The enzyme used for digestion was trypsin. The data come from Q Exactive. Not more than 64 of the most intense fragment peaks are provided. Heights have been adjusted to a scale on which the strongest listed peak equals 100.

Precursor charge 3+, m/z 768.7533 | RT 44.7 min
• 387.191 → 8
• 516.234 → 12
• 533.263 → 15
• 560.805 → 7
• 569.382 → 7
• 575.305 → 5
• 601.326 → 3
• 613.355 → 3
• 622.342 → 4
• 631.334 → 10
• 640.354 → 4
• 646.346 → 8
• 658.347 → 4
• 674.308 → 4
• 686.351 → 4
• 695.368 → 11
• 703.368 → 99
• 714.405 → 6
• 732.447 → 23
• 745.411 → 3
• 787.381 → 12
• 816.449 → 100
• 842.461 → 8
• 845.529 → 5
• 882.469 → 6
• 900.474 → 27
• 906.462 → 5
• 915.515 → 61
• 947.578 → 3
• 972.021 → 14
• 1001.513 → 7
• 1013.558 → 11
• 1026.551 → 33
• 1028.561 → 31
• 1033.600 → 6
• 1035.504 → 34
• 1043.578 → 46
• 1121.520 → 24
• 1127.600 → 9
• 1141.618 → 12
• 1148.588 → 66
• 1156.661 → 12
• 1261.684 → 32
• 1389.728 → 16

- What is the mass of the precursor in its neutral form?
  The calculation (m/z − 1.00728) × 3 returns 2303.238 Da.

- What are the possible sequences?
  FTLGETKEELLQVLGLQEEK (confidence 0.99)

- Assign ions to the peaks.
  387.191 (y3-H2O) | 516.234 (y4-NH3) | 533.263 (y4) | 622.342 (b11-H2O^2) | 631.334 (b11^2) | 646.346 (y5) | 695.368 (b12^2) | 703.368 (y6) | 816.449 (y7) | 906.462 (b8) | 915.515 (y8) | 972.021 (y17^2) | 1026.551 (y9-NH3) | 1028.561 (y18^2) | 1035.504 (b9) | 1043.578 (y9) | 1148.588 (b10) | 1156.661 (y10) | 1261.684 (b11) | 1389.728 (b12)

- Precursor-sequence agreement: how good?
  m/z (calc) = 768.7493; error = +5.2 ppm.

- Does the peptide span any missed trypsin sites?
  Missed sites: 1, after K7.

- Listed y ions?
  y4, y5, y6, y7, y8, y9, y10, y17 and y18.

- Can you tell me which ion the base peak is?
  The ion y7 gives the peak at m/z 816.449; it corresponds to the last 7 residues (LGLQEEK), charge 1+.